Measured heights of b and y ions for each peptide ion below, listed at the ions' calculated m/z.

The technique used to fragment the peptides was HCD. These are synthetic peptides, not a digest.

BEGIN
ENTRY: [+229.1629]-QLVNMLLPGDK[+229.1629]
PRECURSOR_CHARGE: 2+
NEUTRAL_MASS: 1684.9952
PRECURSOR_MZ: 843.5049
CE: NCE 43
| m/z | 相対強度 | 帰属 |
| --- | --- | --- |
| 1041.633 | 30 | b7+ |
| 1002.586 | 10 | y7+ |
| 928.549 | 120 | b6+ |
| 871.545 | 20 | y6+ |
| 815.465 | 260 | b5+ |
| 758.461 | 90 | y5+ |
| 684.424 | 470 | b4+ |
| 645.377 | 720 | y4+ |
| 570.381 | 270 | b3+ |
| 548.324 | 60 | y3+ |
| 491.303 | 50 | y2+ |
| 471.313 | 560 | b2+ |
| 376.276 | 590 | y1+ |
| 358.229 | 1000 | b1+ |
END

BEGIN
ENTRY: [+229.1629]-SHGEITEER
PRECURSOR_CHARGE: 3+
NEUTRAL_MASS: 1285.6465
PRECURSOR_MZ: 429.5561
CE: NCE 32
| m/z | 相対強度 | 帰属 |
| --- | --- | --- |
| 833.400 | 210 | y7+ |
| 776.378 | 150 | y6+ |
| 647.336 | 510 | y5+ |
| 640.325 | 600 | b4+ |
| 534.252 | 1000 | y4+ |
| 511.283 | 190 | b3+ |
| 492.253 | 20 | b7++ |
| 454.261 | 230 | b2+ |
| 433.204 | 200 | y3+ |
| 377.208 | 130 | b5++ |
| 320.666 | 960 | b4++ |
| 317.202 | 160 | b1+ |
| 304.162 | 470 | y2+ |
| 267.630 | 20 | y4++ |
| 256.145 | 570 | b3++ |
| 227.634 | 790 | b2++ |
| 175.119 | 280 | y1+ |
END

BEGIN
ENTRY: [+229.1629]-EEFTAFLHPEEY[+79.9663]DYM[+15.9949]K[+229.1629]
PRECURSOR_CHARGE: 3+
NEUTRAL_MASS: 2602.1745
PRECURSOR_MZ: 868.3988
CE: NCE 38
| m/z | 相対強度 | 帰属 |
| --- | --- | --- |
| 1399.569 | 80 | y8+ |
| 1204.620 | 130 | b8+ |
| 1173.474 | 20 | y6+ |
| 1067.561 | 690 | b7+ |
| 1044.431 | 30 | y5+ |
| 1040.943 | 10 | b14++ |
| 959.411 | 70 | b13++ |
| 954.477 | 1000 | b6+ |
| 901.897 | 20 | b12++ |
| 807.409 | 810 | b5+ |
| 801.401 | 50 | y4+ |
| 780.383 | 50 | b11++ |
| 768.818 | 20 | y9++ |
| 736.371 | 250 | b4+ |
| 715.861 | 60 | b10++ |
| 700.288 | 120 | y8++ |
| 686.374 | 100 | y3+ |
| 635.324 | 120 | b3+ |
| 602.814 | 120 | b8++ |
| 523.311 | 70 | y2+ |
| 488.255 | 150 | b2+ |
| 376.276 | 360 | y1+ |
| 359.213 | 100 | b1+ |
END

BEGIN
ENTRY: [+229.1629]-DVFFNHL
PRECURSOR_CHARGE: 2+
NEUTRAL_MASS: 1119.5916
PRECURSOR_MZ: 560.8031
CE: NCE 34
| m/z | 相対強度 | 帰属 |
| --- | --- | --- |
| 852.445 | 1000 | b5+ |
| 776.409 | 10 | y6+ |
| 738.402 | 480 | b4+ |
| 591.334 | 560 | b3+ |
| 530.272 | 20 | y4+ |
| 495.256 | 250 | b6++ |
| 444.266 | 270 | b2+ |
| 383.204 | 60 | y3+ |
| 345.197 | 190 | b1+ |
| 269.161 | 480 | y2+ |
END

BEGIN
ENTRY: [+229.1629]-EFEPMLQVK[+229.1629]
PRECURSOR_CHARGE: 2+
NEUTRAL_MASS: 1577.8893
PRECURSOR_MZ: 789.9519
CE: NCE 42
| m/z | 相対強度 | 帰属 |
| --- | --- | --- |
| 1220.691 | 20 | y8+ |
| 1203.628 | 20 | b8+ |
| 1104.560 | 60 | b7+ |
| 1073.623 | 10 | y7+ |
| 976.501 | 80 | b6+ |
| 944.580 | 180 | y6+ |
| 863.417 | 210 | b5+ |
| 847.527 | 30 | y5+ |
| 732.377 | 140 | b4+ |
| 716.487 | 100 | y4+ |
| 635.324 | 580 | b3+ |
| 603.403 | 180 | y3+ |
| 506.281 | 420 | b2+ |
| 475.344 | 300 | y2+ |
| 376.276 | 650 | y1+ |
| 359.213 | 1000 | b1+ |
END

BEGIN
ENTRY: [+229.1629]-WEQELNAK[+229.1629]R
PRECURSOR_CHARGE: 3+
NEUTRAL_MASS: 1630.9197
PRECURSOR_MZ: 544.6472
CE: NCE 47
| m/z | 相対強度 | 帰属 |
| --- | --- | --- |
| 1216.685 | 60 | y8+ |
| 1100.557 | 30 | b7+ |
| 1087.642 | 50 | y7+ |
| 1029.520 | 70 | b6+ |
| 959.584 | 60 | y6+ |
| 915.477 | 100 | b5+ |
| 830.541 | 70 | y5+ |
| 802.393 | 440 | b4+ |
| 729.411 | 60 | b8++ |
| 717.457 | 70 | y4+ |
| 673.351 | 540 | b3+ |
| 608.846 | 80 | y8++ |
| 603.414 | 40 | y3+ |
| 545.292 | 960 | b2+ |
| 544.325 | 200 | y7++ |
| 532.377 | 30 | y2+ |
| 480.295 | 30 | y6++ |
| 416.250 | 490 | b1+ |
| 415.774 | 180 | y5++ |
| 359.232 | 50 | y4++ |
| 302.211 | 50 | y3++ |
| 266.692 | 20 | y2++ |
| 175.119 | 1000 | y1+ |
END

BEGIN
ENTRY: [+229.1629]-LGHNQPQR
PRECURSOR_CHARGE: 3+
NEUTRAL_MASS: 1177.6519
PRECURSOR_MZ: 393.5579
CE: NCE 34
| m/z | 相対強度 | 帰属 |
| --- | --- | --- |
| 779.436 | 40 | b5+ |
| 651.378 | 140 | b4+ |
| 642.332 | 340 | y5+ |
| 537.335 | 420 | b3+ |
| 528.289 | 220 | y4+ |
| 418.710 | 40 | y7++ |
| 400.276 | 800 | b2+ |
| 400.230 | 1000 | y3+ |
| 390.222 | 210 | b5++ |
| 343.254 | 140 | b1+ |
| 326.192 | 700 | b4++ |
| 303.178 | 130 | y2+ |
| 269.171 | 490 | b3++ |
| 200.619 | 60 | y3++ |
| 175.119 | 400 | y1+ |
END

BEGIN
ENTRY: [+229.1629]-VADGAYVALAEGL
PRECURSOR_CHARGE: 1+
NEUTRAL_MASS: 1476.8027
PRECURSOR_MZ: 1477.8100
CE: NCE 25
| m/z | 相対強度 | 帰属 |
| --- | --- | --- |
| 1346.715 | 250 | b12+ |
| 1289.694 | 830 | b11+ |
| 1160.651 | 720 | b10+ |
| 1089.614 | 1000 | b9+ |
| 976.530 | 910 | b8+ |
| 905.493 | 950 | b7+ |
| 806.425 | 510 | b6+ |
| 643.361 | 250 | b5+ |
| 572.324 | 40 | b4+ |
| 515.303 | 710 | b3+ |
| 400.276 | 70 | b2+ |
| 329.239 | 90 | b1+ |
END

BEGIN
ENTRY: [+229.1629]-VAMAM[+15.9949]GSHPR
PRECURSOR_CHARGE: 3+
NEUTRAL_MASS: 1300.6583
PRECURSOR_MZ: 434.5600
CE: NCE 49
| m/z | 相対強度 | 帰属 |
| --- | --- | --- |
| 602.353 | 120 | b4+ |
| 553.284 | 140 | y5+ |
| 531.316 | 370 | b3+ |
| 496.263 | 50 | y4+ |
| 409.231 | 60 | y3+ |
| 400.276 | 1000 | b2+ |
| 329.239 | 580 | b1+ |
| 272.172 | 370 | y2+ |
| 205.119 | 20 | y3++ |
| 175.119 | 260 | y1+ |
END

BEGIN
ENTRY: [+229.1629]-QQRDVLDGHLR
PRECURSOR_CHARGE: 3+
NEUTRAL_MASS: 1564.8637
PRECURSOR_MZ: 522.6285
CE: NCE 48
| m/z | 相対強度 | 帰属 |
| --- | --- | --- |
| 1141.616 | 30 | b8+ |
| 1084.595 | 50 | b7+ |
| 924.490 | 60 | y8+ |
| 809.463 | 90 | y7+ |
| 757.415 | 40 | b4+ |
| 710.394 | 130 | y6+ |
| 597.310 | 160 | y5+ |
| 571.312 | 250 | b8++ |
| 542.801 | 560 | b7++ |
| 486.287 | 180 | b2+ |
| 485.288 | 110 | b6++ |
| 482.283 | 820 | y4+ |
| 428.746 | 50 | b5++ |
| 425.262 | 30 | y3+ |
| 379.211 | 450 | b4++ |
| 358.229 | 350 | b1+ |
| 321.698 | 90 | b3++ |
| 288.203 | 130 | y2+ |
| 175.119 | 1000 | y1+ |
END

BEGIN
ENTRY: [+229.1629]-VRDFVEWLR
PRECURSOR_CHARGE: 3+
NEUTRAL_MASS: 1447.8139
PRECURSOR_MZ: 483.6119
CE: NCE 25
| m/z | 相対強度 | 帰属 |
| --- | --- | --- |
| 849.462 | 360 | y6+ |
| 702.393 | 120 | y5+ |
| 637.858 | 540 | b8++ |
| 603.325 | 350 | y4+ |
| 581.316 | 500 | b7++ |
| 488.277 | 490 | b6++ |
| 423.755 | 60 | b5++ |
| 374.221 | 60 | b4++ |
| 300.687 | 1000 | b3++ |
| 288.203 | 120 | y2+ |
| 243.174 | 50 | b2++ |
| 175.119 | 460 | y1+ |
END

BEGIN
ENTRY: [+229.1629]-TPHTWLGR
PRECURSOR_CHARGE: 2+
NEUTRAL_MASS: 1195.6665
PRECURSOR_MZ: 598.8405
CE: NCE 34
| m/z | 相対強度 | 帰属 |
| --- | --- | --- |
| 1022.562 | 110 | b7+ |
| 965.541 | 60 | b6+ |
| 866.463 | 1000 | y7+ |
| 852.457 | 60 | b5+ |
| 769.410 | 70 | y6+ |
| 666.377 | 120 | b4+ |
| 632.352 | 120 | y5+ |
| 565.330 | 100 | b3+ |
| 511.785 | 70 | b7++ |
| 483.274 | 80 | b6++ |
| 433.735 | 100 | y7++ |
| 426.732 | 230 | b5++ |
| 385.209 | 50 | y6++ |
| 345.224 | 40 | y3+ |
| 333.692 | 150 | b4++ |
| 331.218 | 810 | b1+ |
| 232.140 | 60 | y2+ |
| 175.119 | 260 | y1+ |
END